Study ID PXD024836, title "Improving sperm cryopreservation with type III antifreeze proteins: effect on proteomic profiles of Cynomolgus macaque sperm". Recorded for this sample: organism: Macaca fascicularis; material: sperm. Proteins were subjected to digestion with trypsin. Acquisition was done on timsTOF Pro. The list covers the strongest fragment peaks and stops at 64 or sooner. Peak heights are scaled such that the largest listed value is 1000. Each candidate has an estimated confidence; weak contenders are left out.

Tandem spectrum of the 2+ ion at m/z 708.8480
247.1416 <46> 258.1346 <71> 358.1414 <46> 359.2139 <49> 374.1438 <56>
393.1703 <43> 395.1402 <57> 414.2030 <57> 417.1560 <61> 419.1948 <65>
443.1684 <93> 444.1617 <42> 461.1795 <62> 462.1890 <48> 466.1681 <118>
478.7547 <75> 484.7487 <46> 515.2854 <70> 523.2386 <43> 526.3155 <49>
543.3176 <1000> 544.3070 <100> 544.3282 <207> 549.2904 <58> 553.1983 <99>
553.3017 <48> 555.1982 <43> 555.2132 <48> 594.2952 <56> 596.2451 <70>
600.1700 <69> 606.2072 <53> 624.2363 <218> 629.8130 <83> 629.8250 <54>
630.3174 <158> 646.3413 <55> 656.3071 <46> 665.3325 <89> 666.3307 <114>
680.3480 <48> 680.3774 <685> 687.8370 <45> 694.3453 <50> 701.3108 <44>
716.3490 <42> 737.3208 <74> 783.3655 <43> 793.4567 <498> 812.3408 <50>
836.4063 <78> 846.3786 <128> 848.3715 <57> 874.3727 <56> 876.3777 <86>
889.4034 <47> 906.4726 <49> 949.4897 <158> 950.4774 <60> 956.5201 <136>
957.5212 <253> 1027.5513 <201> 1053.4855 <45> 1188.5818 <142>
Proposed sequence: SAAC[+57.0215]AYLHPALSR (0.99)
Chemical formula: C61H97N19O18S
Precursor error: -11.7 ppm
Matched intensity: 52%
Precursor neutral mass: 1415.681 Da
Residues the ladder does not order: P9-R13
Annotation:
  374.1438 internal AAC[+57.0215]A
  443.1684 b5-18
  461.1795 b5
  466.1681 internal AC[+57.0215]AY
  543.3176 y5
  594.2952 y10^2
  596.2451 a6
  624.2363 b6
  629.8130 y11^2
  665.3325 y12^2
  680.3774 y6
  737.3208 b7
  793.4567 y7
  846.3786 a8
  874.3727 b8
  956.5201 y8
  1027.5513 y9